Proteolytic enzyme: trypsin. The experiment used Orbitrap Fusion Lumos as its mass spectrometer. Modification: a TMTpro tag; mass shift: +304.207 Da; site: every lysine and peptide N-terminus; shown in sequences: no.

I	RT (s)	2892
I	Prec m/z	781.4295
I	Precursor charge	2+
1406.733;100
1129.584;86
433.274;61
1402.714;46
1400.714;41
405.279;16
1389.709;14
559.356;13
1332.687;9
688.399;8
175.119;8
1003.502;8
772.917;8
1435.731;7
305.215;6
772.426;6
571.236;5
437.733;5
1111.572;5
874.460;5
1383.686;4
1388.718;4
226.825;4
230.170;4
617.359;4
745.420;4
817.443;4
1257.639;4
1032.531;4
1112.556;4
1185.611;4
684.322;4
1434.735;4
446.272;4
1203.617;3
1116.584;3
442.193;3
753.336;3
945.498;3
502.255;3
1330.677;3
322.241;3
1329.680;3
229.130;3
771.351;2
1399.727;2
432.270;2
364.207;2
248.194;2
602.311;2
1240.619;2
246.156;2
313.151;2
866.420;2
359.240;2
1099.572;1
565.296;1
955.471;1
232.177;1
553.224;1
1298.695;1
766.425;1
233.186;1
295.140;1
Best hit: QPSQEELSIAR
Estimated probability: 99%
Other contenders: none close
PTMs: only the fixed ones
Elemental formula: C60[13C]7H113N17[15N]2O23
Precursor error: +0.8 ppm
Cleavages seen: 10 of 10
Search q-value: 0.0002
Order not shown by the fragments: none
Fragment annotation:
175.119: y1
246.156: y2
359.240: y3
446.272: y4
559.356: y5
688.399: y6
817.443: y7
945.498: y8
1032.531: y9
1129.584: y10
565.296: y10 2+
433.274: b1
617.359: b3
745.420: b4
874.460: b5
1003.502: b6
1116.584: b7
1203.617: b8
229.130: y2-NH3
1111.572: y10-H2O
1112.556: y10-NH3
1185.611: b8-H2O
1298.695: b9-H2O
405.279: a1
772.426: prec-H2O 2+
772.917: prec-NH3 2+
295.140: internal-PSQ-H2O
313.151: internal-PSQ
442.193: internal-PSQE
571.236: internal-PSQEE
684.322: internal-PSQEEL
305.215: tag ion